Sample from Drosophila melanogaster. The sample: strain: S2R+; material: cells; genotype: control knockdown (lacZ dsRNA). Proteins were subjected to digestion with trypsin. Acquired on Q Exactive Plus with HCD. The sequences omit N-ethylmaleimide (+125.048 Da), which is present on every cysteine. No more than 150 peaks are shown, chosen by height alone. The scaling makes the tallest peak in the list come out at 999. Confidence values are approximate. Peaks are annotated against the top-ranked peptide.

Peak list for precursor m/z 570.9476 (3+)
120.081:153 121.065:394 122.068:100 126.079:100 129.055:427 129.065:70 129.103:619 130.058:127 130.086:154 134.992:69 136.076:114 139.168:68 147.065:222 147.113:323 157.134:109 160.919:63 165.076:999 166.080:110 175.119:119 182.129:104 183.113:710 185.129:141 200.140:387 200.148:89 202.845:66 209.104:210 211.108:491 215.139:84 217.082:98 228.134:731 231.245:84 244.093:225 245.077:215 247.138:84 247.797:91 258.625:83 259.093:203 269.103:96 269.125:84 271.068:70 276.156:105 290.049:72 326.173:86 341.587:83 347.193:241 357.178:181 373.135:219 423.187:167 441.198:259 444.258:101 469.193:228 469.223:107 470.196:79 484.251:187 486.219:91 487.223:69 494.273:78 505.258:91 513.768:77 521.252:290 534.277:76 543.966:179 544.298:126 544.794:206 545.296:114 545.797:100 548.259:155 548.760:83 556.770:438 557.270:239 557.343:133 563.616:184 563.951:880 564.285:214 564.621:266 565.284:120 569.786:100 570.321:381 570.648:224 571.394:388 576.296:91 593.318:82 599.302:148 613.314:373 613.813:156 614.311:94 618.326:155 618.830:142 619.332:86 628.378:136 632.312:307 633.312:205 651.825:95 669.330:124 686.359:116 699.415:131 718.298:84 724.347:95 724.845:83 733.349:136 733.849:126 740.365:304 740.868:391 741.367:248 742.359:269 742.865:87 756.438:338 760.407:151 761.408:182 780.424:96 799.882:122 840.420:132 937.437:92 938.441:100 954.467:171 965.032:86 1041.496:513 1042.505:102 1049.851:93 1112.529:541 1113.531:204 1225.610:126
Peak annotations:
  147.113 y(1) +K
  276.156 y(2) +E
  347.193 y(3) +A
  484.251 y(4) +H
  840.420 y(7) +NEL
  954.467 y(8) +N
  1041.496 y(9) +S
  521.252 y(9)^2+
  1112.529 y(10) +A
  556.770 y(10)^2+
  1225.610 y(11) +I
  613.314 y(11)^2+
  742.359 y(13)^2+ +EE
  228.134 b(2) +LN
  357.178 b(3) +E
  486.219 b(4) +E
  599.302 b(5) +I
  129.103 y(1)-H2O
  130.086 y(1)-NH3
  937.437 y(8)-NH3
  469.223 y(8)-NH3^2+
  548.259 y(10)-NH3^2+
  733.349 y(13)-H2O^2+
  211.108 b(2)-NH3
  469.193 b(4)-NH3
  200.140 a(2)
  373.135 internal-NEE
  470.196 b(4)-NH3 13C
  548.760 y(10)-NH3^2+ 13C
  557.270 y(10)^2+ 13C
  613.813 y(11)^2+ 13C
  614.311 y(11)^2+ 13C2
  733.849 y(13)-H2O^2+ 13C
  742.865 y(13)^2+ 13C
  938.441 y(8)-NH3 13C
  1042.505 y(9) 13C
  1113.531 y(10) 13C
Peptide candidates:
- LNEEIASNNELHAEK (confidence 99%)
Modifications: none; Chemical formula: C71H115N21O28; Calculated mass: 1709.8220 Da; Error: -0.6 ppm; Bond coverage: 11 of 14; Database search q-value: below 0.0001; Species: Drosophila melanogaster; Order taken from the database: L1-N2, N9-L11